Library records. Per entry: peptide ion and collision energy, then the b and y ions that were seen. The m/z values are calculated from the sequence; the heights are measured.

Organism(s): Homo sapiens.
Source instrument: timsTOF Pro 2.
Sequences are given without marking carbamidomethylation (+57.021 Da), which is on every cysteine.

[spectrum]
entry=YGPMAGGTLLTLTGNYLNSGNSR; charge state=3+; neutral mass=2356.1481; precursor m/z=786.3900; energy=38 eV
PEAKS
376.194  90 y3;
433.215  39 y4;
520.222  45 b5;
634.290  86 y6;
735.313  81 b8;
747.374  17 y7;
848.397  50 b9;
910.438  68 y8;
1024.481  95 y9;
1062.529  44 b11;
1081.502  100 y10;
1175.613  72 b12;
1182.550  62 y11;
1396.682  64 y13

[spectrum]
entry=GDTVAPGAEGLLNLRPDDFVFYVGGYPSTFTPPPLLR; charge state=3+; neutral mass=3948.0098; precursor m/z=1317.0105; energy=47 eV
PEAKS
444.209  52 b5;
541.262  66 b6;
595.393  65 y5;
598.283  59 b7;
613.351  100 y11^2+;
692.445  55 y6;
723.393  58 y13^2+;
801.438  69 y15^2+;
896.447  65 b18^2+;
940.561  55 y8;
1019.516  69 b20^2+;
1079.572  37 y19^2+;
1174.582  35 b22^2+;
1224.116  80 b23^2+;
1225.694  38 y11;
1281.137  39 b25^2+;
1308.679  71 b14;
1321.176  99 y23^2+;
1362.669  39 b26^2+;
1434.740  65 y25^2+;
1464.781  54 b15;
1629.293  37 b31^2+

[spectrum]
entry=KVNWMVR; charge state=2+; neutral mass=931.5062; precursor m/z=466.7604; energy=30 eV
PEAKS
405.228  45 y3;
591.307  68 y4;
659.333  23 b5;
705.350  90 y5;
804.419  100 y6